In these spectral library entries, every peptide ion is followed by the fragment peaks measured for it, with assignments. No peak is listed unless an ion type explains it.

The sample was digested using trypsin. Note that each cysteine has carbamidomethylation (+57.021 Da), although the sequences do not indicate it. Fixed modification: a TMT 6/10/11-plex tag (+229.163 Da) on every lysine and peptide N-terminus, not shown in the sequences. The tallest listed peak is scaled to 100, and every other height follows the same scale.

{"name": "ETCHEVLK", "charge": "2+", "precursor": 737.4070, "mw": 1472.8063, "peaks": {"110.071": [23, "imm. H"],"230.170": [100, "intact tag"],"331.216": [14, "a1+"],"359.212": [33, "b1+"],"376.275": [88, "y1+"],"443.699": [12, "b5++"],"460.258": [13, "b2+"],"489.359": [41, "y2+"],"588.426": [37, "y3+"],"592.292": [11, "a3+"],"620.290": [25, "b3+"],"717.468": [29, "y4+"],"728.404": [19, "precursor-H2O++"],"729.353": [16, "a4+"],"757.348": [25, "b4+"],"854.527": [20, "y5+"],"858.393": [15, "a5+"],"886.390": [52, "b5+"],"985.458": [26, "b6+"],"1098.535": [13, "b7+"],"1115.600": [12, "y7+"]}}
Conf.: confident

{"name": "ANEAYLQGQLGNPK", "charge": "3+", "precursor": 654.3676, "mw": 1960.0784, "peaks": {"136.076": [37, "imm. Y"],"186.087": [14, "int. QG"],"230.170": [27, "intact tag"],"237.168": [8, "y2++"],"242.149": [11, "int. LQ"],"299.171": [5, "int. LQG"],"301.207": [4, "b1+"],"314.146": [5, "int. QGQ"],"376.276": [29, "y1+"],"415.250": [5, "b2+"],"473.328": [100, "y2+"],"516.298": [5, "a3+"],"544.292": [29, "b3+"],"587.333": [5, "a4+"],"587.372": [6, "y3+"],"615.329": [72, "b4+"],"627.365": [4, "y4-NH3+"],"644.392": [36, "y4+"],"750.398": [17, "a5+"],"757.476": [11, "y5+"],"778.392": [87, "b5+"],"863.482": [4, "a6+"],"891.477": [23, "b6+"],"942.555": [3, "y7+"],"1019.535": [6, "b7+"],"1076.556": [3, "b8+"]}}
Conf.: confident